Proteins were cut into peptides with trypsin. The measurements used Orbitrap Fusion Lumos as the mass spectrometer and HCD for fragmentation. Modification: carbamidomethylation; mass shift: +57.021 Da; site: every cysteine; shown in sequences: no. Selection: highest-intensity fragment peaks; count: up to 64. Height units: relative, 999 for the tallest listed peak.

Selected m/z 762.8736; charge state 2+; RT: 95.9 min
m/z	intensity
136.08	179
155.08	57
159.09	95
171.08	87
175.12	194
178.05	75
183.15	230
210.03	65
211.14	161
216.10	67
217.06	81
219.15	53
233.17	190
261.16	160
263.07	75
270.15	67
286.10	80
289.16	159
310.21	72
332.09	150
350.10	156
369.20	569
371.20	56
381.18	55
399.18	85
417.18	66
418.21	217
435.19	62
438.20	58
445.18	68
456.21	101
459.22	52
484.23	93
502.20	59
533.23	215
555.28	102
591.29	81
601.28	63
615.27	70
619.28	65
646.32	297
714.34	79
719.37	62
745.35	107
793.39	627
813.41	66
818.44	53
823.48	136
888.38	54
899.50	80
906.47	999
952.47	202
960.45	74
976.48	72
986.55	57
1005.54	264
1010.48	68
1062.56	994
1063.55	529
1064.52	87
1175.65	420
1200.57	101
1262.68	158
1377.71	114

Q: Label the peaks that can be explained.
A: y7 (906.47), y9 (1062.56), y6 (793.39), y10 (1175.65), y5 (646.32), y8 (1005.54), y3 (418.21), y4 (533.23), y1 (175.12), internal LF-28 (233.17), internal LF (261.16), y2 (289.16), y11 (1262.68), b3 (350.10), b3-18 (332.09), y12 (1377.71), b6-64 (555.28), b5-64 (456.21), a6 (591.29), b3-64 (286.10), b2 (263.07), b4-18 (445.18), b6 (619.28), b5-18 (502.20)

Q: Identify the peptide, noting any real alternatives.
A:
  M[+15.9949]N[+0.9840]SLGVLFLDENR: confident, 99%

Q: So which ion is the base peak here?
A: m/z 906.47 = y7; the last 7 residues (LFLDENR), charge 1+.

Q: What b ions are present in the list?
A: b2, b3 and b6.